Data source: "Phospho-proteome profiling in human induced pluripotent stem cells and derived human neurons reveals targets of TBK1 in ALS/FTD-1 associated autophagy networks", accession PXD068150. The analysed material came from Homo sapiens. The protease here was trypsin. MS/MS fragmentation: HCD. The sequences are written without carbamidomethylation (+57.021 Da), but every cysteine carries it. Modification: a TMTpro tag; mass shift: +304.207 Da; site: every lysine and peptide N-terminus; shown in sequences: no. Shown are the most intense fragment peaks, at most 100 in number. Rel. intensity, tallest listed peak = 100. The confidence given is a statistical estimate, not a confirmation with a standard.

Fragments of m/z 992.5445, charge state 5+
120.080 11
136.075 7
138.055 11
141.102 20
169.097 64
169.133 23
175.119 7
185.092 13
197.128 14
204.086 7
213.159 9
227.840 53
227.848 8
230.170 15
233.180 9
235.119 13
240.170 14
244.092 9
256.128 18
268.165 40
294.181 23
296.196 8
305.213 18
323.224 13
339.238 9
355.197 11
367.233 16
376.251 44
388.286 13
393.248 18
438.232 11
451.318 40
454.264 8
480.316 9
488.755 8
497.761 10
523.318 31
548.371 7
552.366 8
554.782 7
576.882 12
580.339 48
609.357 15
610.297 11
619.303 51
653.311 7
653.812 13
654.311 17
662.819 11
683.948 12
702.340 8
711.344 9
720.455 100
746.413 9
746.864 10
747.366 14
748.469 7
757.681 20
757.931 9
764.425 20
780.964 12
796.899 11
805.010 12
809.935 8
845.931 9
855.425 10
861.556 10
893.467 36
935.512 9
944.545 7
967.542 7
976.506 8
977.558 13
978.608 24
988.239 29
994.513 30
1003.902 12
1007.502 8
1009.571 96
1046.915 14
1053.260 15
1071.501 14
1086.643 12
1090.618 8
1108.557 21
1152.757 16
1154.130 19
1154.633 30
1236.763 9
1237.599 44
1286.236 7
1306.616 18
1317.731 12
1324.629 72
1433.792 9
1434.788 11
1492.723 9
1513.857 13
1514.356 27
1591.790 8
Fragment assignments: 451.318 is y1, 552.366 is y2, 720.455 is y4, 1152.757 is y5, 576.882 is y5++, 683.948 is y7++, 748.469 is y8++, 805.010 is y9++, 861.556 is y10++, 978.608 is y12++, 1086.643 is y14++, 1317.731 is y18++, 1513.857 is y22++, 1009.571 is y22+++, 376.251 is b1, 523.318 is b2, 580.339 is b3, 764.425 is b5, 893.467 is b6, 994.513 is b7, 1108.557 is b8, 1237.599 is b9, 1324.629 is b10, 1492.723 is b12, 1591.790 is b13, 746.413 is b5-H2O, 976.506 is b7-H2O, 1306.616 is b10-H2O, 141.102 is int. PA-CO, 169.097 is int. PA, 169.133 is int. PV-CO, 185.092 is int. PS, 197.128 is int. PV, 213.159 is int. VL, 235.119 is int. PH, 244.092 is int. NE, 256.128 is int. SPA, 268.165 is int. PAV, 294.181 is int. PPV, 296.196 is int. PVV, 355.197 is int. SPAV, 367.233 is int. PAVV, 393.248 is int. PPVV, 480.316 is int. PAVVL, 609.357 is int. PAVVLE, 120.080 is F immonium, 305.213 is whole tag, 1514.356 is y22++ isotope
Match: AFGPSETNESPAVVLEPPVVSM[Oxidation]EVSEPHILETLKPATK
P(correct): 0.99
Mods: oxidation on M22
Molecular formula: C204[13C]21H364N46[15N]6O69S
Bonds covered: 23 of 37
From protein: Protein SON (SON, P18583)
Protein positions: 173-210
Organism: Homo sapiens
Measured neutral mass: 4957.686 Da